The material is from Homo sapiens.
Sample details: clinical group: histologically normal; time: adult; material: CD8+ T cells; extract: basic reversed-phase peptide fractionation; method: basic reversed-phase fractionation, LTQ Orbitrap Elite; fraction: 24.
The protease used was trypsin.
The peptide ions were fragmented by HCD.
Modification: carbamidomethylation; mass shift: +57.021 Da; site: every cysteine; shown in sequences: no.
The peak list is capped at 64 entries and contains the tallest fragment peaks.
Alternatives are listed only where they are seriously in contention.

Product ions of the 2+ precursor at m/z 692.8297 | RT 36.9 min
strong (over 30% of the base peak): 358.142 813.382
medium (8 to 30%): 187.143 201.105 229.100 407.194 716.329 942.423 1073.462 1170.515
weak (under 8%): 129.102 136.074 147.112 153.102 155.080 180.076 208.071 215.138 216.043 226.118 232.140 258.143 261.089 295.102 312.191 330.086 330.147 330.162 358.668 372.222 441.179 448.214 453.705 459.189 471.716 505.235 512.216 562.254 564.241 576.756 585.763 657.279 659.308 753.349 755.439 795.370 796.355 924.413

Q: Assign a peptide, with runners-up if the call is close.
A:
  TLPMEPGPGGSEGR (0.99)

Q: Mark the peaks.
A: 155.08: int. PG; 187.14: a2+; 201.11: int. PM-CO; 215.14: b2+; 229.10: int. PM; 232.14: y2+; 261.09: int. ME; 312.19: b3+; 358.14: int. PME; 358.67: y8++; 407.19: y9++; 448.21: y4+; 471.72: y10++; 505.24: y5+; 512.22: int. PMEPG; 562.25: y6+; 576.76: y12-H2O++; 585.76: y12++; 659.31: y7+; 716.33: y8+; 795.37: y9-H2O+; 796.36: y9-NH3+; 813.38: y9+; 924.41: y10-H2O+; 942.42: y10+; 1073.46: y11+; 1170.52: y12+

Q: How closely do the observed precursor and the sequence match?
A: A theoretical m/z of 692.8299 puts the error at -0.3 ppm.